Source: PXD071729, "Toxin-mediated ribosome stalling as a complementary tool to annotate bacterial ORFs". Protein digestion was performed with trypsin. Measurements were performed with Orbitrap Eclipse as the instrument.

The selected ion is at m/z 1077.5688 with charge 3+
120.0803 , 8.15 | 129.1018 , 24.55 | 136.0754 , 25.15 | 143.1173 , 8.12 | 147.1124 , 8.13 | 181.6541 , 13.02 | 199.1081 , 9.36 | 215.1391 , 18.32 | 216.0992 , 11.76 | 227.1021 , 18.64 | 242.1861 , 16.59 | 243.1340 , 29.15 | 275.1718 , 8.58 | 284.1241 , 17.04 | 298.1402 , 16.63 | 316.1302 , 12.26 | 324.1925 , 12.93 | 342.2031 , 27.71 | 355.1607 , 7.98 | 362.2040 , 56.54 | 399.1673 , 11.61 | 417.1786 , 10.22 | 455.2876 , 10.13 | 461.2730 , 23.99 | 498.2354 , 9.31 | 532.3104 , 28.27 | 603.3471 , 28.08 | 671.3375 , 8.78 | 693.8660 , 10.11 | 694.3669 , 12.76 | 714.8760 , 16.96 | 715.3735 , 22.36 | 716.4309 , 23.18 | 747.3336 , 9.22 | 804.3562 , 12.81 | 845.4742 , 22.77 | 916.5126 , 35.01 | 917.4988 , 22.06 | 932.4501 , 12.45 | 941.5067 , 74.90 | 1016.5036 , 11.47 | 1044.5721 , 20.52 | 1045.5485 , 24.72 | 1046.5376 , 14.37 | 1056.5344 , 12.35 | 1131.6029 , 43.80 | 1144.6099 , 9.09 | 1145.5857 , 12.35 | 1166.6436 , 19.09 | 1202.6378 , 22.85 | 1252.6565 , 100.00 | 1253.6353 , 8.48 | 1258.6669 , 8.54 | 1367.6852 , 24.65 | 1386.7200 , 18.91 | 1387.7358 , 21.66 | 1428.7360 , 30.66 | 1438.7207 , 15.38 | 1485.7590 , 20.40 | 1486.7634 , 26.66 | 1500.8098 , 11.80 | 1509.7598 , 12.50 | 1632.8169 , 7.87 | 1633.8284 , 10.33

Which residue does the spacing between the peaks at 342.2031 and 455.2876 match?
The spacing of 113.0845 matches leucine or isoleucine (L/I), whose residue mass is 113.0841.

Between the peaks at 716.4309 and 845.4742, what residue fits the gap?
The spacing of 129.0433 matches glutamate (E), whose residue mass is 129.0426.

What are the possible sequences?
ELVLKPVEGSGGYGIVFGPEASQAELAAVSQK
Probability: 99%
Other candidates: none found

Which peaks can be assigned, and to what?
{"147.1124": "y1", "275.1718": "y2", "362.2040": "y3", "461.2730": "y4", "532.3104": "y5", "603.3471": "y6", "716.4309": "y7", "845.4742": "y8", "916.5126": "y9", "1044.5721": "y10", "1131.6029": "y11", "1202.6378": "y12", "1428.7360": "y14", "714.8760": "y14++", "1485.7590": "y15", "1632.8169": "y16", "243.1340": "b2", "342.2031": "b3", "455.2876": "b4", "1166.6436": "b12", "1386.7200": "b14", "693.8660": "b14++", "129.1018": "y1-H2O", "324.1925": "b3-H2O", "941.5067": "b19-H2O++", "215.1391": "a2", "199.1081": "internal-PE-CO", "216.0992": "internal-SQ", "227.1021": "internal-PE", "242.1861": "internal-LK", "284.1241": "internal-GPE", "298.1402": "internal-PEA", "355.1607": "internal-GPEA", "120.0803": "immonium F", "136.0754": "immonium Y", "694.3669": "b14++ isotope", "715.3735": "y14++ isotope", "1486.7634": "y15 isotope", "1633.8284": "y16 isotope"}

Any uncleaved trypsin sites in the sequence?
No site was missed.

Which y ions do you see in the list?
y1, y2, y3, y4, y5, y6, y7, y8, y9, y10, y11, y12, y14, y15 and y16.